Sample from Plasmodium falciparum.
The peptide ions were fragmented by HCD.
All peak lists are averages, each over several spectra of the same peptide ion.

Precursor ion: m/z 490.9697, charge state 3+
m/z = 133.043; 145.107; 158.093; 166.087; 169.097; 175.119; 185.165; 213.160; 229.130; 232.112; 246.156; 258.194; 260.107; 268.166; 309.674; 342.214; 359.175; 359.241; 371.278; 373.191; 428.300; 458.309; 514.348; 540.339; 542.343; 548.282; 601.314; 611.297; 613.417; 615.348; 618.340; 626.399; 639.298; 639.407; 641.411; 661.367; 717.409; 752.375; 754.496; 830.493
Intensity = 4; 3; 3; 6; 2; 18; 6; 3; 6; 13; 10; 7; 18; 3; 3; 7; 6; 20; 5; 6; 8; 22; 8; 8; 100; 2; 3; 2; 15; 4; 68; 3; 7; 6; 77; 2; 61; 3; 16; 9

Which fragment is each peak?
133.043 imm. C(cam) | 145.107 whole tag | 158.093 y1-NH3 | 175.119 y1 | 185.165 internal VL-CO | 213.160 internal VL | 229.130 y2-NH3 | 232.112 internal VC[Carbamidomethyl]-CO | 246.156 y2 | 258.194 b1 | 260.107 internal VC[Carbamidomethyl] | 309.674 y5++ | 342.214 y3-NH3 | 359.175 internal VC[Carbamidomethyl]V | 359.241 y3 | 371.278 b2 | 373.191 internal LVC[Carbamidomethyl] | 428.300 b3 | 458.309 y4 | 514.348 a4 | 542.343 b4 | 601.314 y5-NH3 | 613.417 a5 | 618.340 y5 | 641.411 b5 | 717.409 y6 | 754.496 b6 | 830.493 y7

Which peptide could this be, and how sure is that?
[iTRAQ4plex]-LLGNVLVC[Carbamidomethyl]VLAR
Match confidence: near certain

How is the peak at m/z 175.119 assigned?
m/z 175.119 is due to y1, that is, the last residue (R), charge 1+.

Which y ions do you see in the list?
y1, y2, y3, y4, y5, y6 and y7.

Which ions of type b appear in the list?
b1, b2, b3, b4, b5 and b6.